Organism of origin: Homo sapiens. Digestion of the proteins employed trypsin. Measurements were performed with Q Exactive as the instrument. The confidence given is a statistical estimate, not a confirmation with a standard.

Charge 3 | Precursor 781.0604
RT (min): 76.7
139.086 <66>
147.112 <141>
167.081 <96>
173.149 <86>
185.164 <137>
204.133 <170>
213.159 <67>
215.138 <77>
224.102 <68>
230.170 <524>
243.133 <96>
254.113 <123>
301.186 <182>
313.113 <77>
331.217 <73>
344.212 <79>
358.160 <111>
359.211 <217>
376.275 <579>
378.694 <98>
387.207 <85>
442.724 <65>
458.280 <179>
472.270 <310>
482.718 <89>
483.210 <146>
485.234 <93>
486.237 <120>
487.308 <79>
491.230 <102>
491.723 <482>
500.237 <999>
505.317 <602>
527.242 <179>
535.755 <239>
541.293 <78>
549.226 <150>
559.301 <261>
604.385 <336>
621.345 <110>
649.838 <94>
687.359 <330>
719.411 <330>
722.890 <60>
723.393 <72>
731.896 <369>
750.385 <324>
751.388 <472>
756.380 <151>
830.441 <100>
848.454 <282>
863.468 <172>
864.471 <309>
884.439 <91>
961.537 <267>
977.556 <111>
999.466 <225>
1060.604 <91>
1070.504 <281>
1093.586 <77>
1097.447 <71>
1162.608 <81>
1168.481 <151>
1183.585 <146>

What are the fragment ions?
ion	m/z
y1 +K(tmt)	376.28
y2 +E	505.32
y3 +V	604.39
y4 +D	719.41
y5 +E	848.45
y6 +L	961.54
y7 +V	1060.60
b1 +(tmt)-N	344.21
b2 +Q	472.27
b3 +S	559.30
b4 +Q	687.36
b7 +S(ph)QD	1097.45
b8 +A	1168.48
y2-H2O	487.31
y5-H2O	830.44
b3-H2O	541.29
b5-H3PO4	756.38
b6-H3PO4	884.44
b8-H3PO4	1070.50
b9-H3PO4	1183.59
internal LED	358.16
tag ion	230.17

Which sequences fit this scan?
(tmt)-NQSQS(ph)QDALVLEDVEK(tmt)
Probability: 0.99